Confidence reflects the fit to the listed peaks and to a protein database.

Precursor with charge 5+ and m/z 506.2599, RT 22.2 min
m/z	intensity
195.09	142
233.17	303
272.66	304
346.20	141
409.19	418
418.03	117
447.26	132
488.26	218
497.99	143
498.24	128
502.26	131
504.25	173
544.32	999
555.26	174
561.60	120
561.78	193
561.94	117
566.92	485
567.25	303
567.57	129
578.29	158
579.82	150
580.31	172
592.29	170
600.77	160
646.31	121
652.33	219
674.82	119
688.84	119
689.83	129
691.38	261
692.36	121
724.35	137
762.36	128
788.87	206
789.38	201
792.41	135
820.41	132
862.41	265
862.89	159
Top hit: IFTNTKESSSHHPGIAEFPSRGK [strong, 90%]
Share of listed intensity explained: 36%; Bonds covered: 6 of 22; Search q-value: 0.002; Source protein: Fibrinogen alpha chain (FGA, P02671); Species: Homo sapiens; Order taken from the database: I1-H12, P13-G14, I15-A16, S20-K23
Assigned peaks: [(544.32, "y5"), (272.66, "y5^2"), (233.17, "a2"), (691.38, "y6"), (488.26, "int. FPSR"), (580.31, "y11^2+i"), (579.82, "y11^2"), (346.20, "y6^2"), (447.26, "y4"), (820.41, "y7"), (762.36, "b14^2")]

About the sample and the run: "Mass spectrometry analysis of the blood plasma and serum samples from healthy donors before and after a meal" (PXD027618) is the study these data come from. The material is from Homo sapiens. Experimental condition: material: blood serum; clinical group: healthy; extract: endogenous peptides (below 10 kDa ultrafiltrate, C18 desalted). No protease step here; the peptides were measured undigested. Instrument: Q Exactive HF.